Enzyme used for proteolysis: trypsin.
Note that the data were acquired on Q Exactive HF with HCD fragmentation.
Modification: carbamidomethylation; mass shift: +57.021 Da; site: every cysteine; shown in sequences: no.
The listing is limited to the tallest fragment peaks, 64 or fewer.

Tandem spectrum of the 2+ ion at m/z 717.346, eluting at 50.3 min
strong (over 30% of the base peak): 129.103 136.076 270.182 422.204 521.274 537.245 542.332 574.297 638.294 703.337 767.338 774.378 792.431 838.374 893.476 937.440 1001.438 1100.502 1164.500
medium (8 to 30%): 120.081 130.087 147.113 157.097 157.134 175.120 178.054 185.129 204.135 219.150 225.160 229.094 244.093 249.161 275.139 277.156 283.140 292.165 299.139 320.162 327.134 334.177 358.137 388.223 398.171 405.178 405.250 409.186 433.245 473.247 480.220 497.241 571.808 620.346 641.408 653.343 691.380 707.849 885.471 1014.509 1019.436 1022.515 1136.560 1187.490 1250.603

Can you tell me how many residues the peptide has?
A total of 13 residues.

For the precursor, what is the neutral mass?
The m/z less the proton mass (1.00728), all multiplied by 2, is 1432.677 Da.

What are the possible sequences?
- VGLYYAETGASM[Oxidation]R (highly likely, 90%)

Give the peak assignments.
838.374	y8
136.076	immonium Y
774.378	y8-CH4SO
937.440	y9-CH4SO
1001.438	y9
129.103	a2
270.182	b3
767.338	y7
638.294	y6
703.337	y7-CH4SO
1100.502	y10-CH4SO
574.297	y6-CH4SO
1164.500	y10
537.245	y5
405.250	a4
334.177	int(GLY)
473.247	y5-CH4SO
175.120	y1
157.097	b2
433.245	b4
497.241	int(GLYY)
398.171	int(YYA)
480.220	y4
409.186	y3

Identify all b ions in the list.
b2, b3 and b4.

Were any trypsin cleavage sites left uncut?
No missed cleavages.